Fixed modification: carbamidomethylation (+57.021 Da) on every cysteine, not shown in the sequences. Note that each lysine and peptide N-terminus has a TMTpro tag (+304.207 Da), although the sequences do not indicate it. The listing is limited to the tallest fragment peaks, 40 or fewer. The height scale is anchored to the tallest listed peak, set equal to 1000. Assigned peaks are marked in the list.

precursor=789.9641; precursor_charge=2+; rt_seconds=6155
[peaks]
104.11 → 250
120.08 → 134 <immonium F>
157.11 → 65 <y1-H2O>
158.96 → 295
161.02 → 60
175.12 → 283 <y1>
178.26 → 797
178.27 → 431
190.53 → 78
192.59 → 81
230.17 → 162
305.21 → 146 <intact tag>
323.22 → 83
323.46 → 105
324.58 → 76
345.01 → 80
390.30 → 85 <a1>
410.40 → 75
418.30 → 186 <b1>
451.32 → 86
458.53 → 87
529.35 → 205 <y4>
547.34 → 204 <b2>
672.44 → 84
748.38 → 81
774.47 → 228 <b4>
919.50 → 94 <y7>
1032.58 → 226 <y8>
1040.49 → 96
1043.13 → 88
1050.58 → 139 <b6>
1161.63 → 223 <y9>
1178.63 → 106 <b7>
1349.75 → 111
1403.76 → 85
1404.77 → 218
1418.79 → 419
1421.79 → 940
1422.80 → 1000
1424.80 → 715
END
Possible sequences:
  LEINFEQLLR (prob. 0.99)
Modifications: only the fixed ones
Chemical formula: C66[13C]7H120N16[15N]2O20
Calculated mass: 1577.9102 Da
Precursor mass error: +2.2 ppm
Share of listed intensity explained: 26%
Backbone bonds with an ion: 7 of 9
Protein match: Nexilin (Nexn, Q7TPW1)
Position in protein: 305-314

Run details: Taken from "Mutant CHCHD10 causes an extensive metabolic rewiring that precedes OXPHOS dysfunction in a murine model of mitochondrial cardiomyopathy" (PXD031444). Derived from Mus musculus. Conditions of this sample: material: heart. enzyme=trypsin. Data were collected with HCD fragmentation on Orbitrap Fusion Lumos.